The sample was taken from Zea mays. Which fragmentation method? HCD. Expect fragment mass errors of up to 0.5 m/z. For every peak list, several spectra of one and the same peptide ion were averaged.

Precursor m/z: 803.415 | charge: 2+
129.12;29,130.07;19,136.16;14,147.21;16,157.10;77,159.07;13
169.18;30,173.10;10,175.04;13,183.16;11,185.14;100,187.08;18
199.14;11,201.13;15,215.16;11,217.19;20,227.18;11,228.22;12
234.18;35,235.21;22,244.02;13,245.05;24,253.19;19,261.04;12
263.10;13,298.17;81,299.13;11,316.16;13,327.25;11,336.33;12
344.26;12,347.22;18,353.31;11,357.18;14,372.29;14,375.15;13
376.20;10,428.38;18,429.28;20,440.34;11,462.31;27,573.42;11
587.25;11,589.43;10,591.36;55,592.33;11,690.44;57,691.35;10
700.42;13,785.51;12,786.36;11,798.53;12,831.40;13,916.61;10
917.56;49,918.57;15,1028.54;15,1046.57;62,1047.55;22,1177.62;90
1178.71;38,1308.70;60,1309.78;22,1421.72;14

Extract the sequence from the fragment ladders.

A precursor at m/z 803.415 with charge 2+ means a neutral mass of 1604.815 Da.

Reading from the C-terminal end, the y series starts at water plus a proton (19.018):
y1 147.21: +128.19 = K/Q
y2 234.18: +86.97 = S
y3 347.22: +113.04 = L/I
y4 462.31: +115.09 = D
y5 591.36: +129.05 = E
y6 690.44: +99.08 = V
y8 917.56: +227.12 = a gap, perhaps A + R, or K/Q + V, or L/I + N
y9 1046.57: +129.01 = E
y10 1177.62: +131.05 = M
y11 1308.70: +131.08 = M
y12 1421.72: +113.02 = L/I
Whole peptide (MH+) minus the last y ion: 184.10 = a gap, perhaps A + L/I, or P + S

b ions in order from the N-terminus, measured from a proton (1.007):
b2 185.14: +184.13 = a gap, perhaps A + L/I, or P + S
b3 298.17: +113.03 = L/I
b4 429.28: +131.11 = M
b? 916.61: +487.33 = a gap of unknown composition

Sequence with mass gaps: [184.13]LMME[227.12]VEDLS(K/Q). L stands for leucine or isoleucine, which have the same mass.

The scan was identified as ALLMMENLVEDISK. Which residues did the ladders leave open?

184.13: AL, 184.121 by calculation
227.12: NL, 227.127 by calculation
Calculated mass 1604.815 Da; observed 1604.815 Da.

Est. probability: 99%
Ion assignments: {"129.12": "y1-H2O", "147.21": "y1", "157.10": "a2", "185.14": "b2", "217.19": "y2-NH3", "234.18": "y2", "298.17": "b3", "347.22": "y3", "429.28": "b4", "462.31": "y4", "589.43": "y10 2+", "591.36": "y5", "592.33": "y5 iso1", "690.44": "y6", "691.35": "y6 iso1", "916.61": "b8", "917.56": "y8", "918.57": "y8 iso1", "1028.54": "y9-H2O", "1046.57": "y9", "1047.55": "y9 iso1", "1177.62": "y10", "1178.71": "y10 iso1", "1308.70": "y11", "1309.78": "y11 iso1", "1421.72": "y12"}